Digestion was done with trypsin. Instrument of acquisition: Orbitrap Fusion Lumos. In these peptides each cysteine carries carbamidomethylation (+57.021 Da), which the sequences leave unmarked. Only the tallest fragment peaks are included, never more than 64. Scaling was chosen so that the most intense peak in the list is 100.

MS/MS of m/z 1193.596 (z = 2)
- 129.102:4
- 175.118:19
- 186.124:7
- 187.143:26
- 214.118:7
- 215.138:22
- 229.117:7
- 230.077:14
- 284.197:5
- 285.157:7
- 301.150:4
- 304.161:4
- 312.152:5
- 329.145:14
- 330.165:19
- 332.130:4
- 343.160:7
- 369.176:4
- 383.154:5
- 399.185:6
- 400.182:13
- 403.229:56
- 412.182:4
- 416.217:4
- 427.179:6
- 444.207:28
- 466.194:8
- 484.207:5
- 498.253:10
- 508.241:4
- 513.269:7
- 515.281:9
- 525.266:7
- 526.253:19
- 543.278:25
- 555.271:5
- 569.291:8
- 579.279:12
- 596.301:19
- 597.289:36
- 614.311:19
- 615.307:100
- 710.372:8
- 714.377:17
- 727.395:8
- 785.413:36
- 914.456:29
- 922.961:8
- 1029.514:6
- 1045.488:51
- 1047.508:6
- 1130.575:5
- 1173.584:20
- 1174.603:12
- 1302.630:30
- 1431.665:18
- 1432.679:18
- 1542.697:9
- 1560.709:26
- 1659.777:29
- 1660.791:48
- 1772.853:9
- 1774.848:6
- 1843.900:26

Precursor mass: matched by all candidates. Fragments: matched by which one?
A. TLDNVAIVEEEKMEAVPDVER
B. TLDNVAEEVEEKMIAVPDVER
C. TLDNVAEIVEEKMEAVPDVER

A fits best.

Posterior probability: 0.99
Marked peaks:
* 175.12 = y1
* 304.16 = y2
* 403.23 = y3
* 615.31 = y5
* 714.38 = y6
* 785.41 = y7
* 914.46 = y8
* 1045.49 = y9
* 1173.58 = y10
* 1302.63 = y11
* 1431.67 = y12
* 1560.71 = y13
* 1659.78 = y14
* 1772.85 = y15
* 1843.90 = y16
* 215.14 = b2
* 330.17 = b3
* 444.21 = b4
* 543.28 = b5
* 614.31 = b6
* 727.40 = b7
* 1542.70 = y13-18
* 312.15 = b3-18
* 427.18 = b4-17
* 525.27 = b5-18
* 526.25 = b5-17
* 596.30 = b6-18
* 597.29 = b6-17
* 710.37 = b7-17
* 187.14 = a2
* 515.28 = a5
* 186.12 = internal NV-28
* 214.12 = internal NV
* 229.12 = internal LD
* 230.08 = internal DN
* 284.20 = internal VAI
* 285.16 = internal NVA
* 329.15 = internal DNV
* 343.16 = internal LDN
* 400.18 = internal DNVA
* 1432.68 = y12 13C
* 1660.79 = y14 13C